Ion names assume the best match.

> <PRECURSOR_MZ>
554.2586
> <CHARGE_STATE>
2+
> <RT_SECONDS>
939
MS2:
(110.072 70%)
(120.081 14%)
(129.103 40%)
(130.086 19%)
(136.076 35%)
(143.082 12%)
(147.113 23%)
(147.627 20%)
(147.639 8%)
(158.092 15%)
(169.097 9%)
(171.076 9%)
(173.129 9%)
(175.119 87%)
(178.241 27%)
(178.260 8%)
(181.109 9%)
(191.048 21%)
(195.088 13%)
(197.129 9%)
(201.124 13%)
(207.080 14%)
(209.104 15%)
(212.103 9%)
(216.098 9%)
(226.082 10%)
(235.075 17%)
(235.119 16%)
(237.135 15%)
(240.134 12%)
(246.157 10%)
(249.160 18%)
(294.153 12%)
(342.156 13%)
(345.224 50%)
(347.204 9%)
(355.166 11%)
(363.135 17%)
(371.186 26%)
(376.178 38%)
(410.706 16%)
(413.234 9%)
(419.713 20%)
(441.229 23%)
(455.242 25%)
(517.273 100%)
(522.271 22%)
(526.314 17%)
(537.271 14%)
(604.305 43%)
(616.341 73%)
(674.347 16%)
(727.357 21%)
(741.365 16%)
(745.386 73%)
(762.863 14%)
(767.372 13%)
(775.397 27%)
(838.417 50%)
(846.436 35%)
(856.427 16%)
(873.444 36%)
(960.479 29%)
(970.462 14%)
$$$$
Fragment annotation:
- 175.119: y1 +R
- 345.224: y3 +AV
- 517.273: y5 +GD
- 616.341: y6 +V
- 745.386: y7 +E
- 873.444: y8 +Q
- 960.479: y9 +S
- 235.075: b2 +M(ox)S
- 363.135: b3 +Q
- 158.092: y1-17
- 171.076: b2-64
- 207.080: a2
First choice: M(ox)SQEVGDAVR (prob. 99%)
PTMs: oxidation on M1
Formula: C43H74N14O18S
Error: +0.0 ppm
Backbone bonds with an ion: 7 of 9
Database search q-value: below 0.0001
Measured neutral mass: 1106.503 Da
Residues the ladder does not order: G6-D7, A8-V9

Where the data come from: The specimen is from Moorella thermoacetica ATCC 39073. Conditions of this sample: strain: ATCC 39073. Proteolysis was carried out with trypsin. Spectra were acquired by HCD fragmentation; the instrument was Orbitrap Fusion Lumos.